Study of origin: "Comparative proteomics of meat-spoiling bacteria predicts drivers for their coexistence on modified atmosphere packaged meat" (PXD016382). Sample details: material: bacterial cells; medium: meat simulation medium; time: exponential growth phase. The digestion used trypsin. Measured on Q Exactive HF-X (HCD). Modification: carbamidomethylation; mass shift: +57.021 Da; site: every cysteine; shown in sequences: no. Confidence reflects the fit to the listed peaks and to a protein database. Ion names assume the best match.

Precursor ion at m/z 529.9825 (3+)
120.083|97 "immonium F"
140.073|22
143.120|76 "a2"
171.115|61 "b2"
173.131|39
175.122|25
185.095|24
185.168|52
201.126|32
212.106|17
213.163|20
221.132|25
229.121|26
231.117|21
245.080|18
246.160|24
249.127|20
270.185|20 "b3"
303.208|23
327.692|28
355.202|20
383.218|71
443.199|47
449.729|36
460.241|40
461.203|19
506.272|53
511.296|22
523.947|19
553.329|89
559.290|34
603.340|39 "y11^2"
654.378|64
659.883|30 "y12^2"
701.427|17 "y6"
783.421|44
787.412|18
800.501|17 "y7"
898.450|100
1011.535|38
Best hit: AVVLGNSFVLKPSEK
Estimated probability: 90%
Modified residues: none; Monoisotopic mass: 1586.9032 Da; Error: +14.1 ppm; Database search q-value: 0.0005; Neutral mass: 1586.926 Da; Termini: one end was not made by the enzyme